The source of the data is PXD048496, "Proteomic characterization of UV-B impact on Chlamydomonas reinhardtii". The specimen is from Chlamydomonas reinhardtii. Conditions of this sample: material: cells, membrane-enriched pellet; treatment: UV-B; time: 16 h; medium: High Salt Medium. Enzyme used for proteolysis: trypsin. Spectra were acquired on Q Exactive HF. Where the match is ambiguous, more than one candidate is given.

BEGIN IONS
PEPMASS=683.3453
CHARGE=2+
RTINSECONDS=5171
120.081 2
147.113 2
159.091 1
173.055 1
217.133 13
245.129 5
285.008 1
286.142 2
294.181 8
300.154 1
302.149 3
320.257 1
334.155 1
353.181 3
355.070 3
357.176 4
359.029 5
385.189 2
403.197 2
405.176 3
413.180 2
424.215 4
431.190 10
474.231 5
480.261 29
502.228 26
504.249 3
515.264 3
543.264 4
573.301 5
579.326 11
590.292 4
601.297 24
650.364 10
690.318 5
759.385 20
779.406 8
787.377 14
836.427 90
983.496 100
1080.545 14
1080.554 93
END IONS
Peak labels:
120.081	Imm-F
147.113	y1
159.091	Imm-W
173.055	b2
217.133	int PF-28
245.129	int PF
286.142	b3
294.181	y2
300.154	int EAV
302.149	int PFG
334.155	int WF
357.176	int GEAV
405.176	int FGEA
431.190	int PFGE
480.261	y3
502.228	int PFGEA
579.326	y4
601.297	int PFGEAV
650.364	y5
779.406	y6
836.427	y7
983.496	y8
1080.554	y9
Proposed sequence: N[+0.9840]GIPFGEAVWFK
Confidence in the match: near certain
Formula: C67H92N14O17 | Cleavages seen: 10 of 11 | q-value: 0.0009 | Neutral mass: 1364.676 Da | Residues the ladder does not order: N1-G2